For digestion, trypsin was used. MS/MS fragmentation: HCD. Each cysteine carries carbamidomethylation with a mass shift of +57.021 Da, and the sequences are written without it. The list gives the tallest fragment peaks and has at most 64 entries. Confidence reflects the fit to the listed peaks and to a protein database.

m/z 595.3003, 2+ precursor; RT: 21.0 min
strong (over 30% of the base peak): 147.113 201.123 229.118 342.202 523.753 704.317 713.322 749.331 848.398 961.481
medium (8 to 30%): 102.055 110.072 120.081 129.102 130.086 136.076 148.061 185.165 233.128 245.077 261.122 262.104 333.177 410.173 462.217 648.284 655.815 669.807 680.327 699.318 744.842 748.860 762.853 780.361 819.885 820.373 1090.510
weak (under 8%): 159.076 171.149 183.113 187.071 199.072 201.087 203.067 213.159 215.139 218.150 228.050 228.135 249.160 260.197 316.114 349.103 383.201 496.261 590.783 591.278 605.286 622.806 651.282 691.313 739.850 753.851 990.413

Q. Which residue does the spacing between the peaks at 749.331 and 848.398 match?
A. The gap amounts to 99.067; the matching residue is valine (V) at residue mass 99.068.

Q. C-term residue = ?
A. Lysine, symbol K.

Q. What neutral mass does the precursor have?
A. 1188.586 Da, obtained as 2 × (m/z − 1.00728).

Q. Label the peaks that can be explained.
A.
147.11,y1 +K
333.18,y3 +GE
462.22,y4 +E
648.28,y6 +GE
749.33,y7 +T
848.40,y8 +V
961.48,y9 +L
229.12,b2 +VE
342.20,b3 +L
129.10,y1-H2O
130.09,y1-NH3
201.12,a2
159.08,internal-TG
185.17,internal-LV-CO
187.07,internal-GE
213.16,internal-LV
316.11,internal-GEE
102.06,imm E

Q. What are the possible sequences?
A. VELVTGEEGEK (confidence 99%)

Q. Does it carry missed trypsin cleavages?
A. None were missed.

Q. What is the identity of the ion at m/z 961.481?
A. The signal at m/z 961.481 corresponds to y9, namely the last 9 residues (LVTGEEGEK), charge 1+.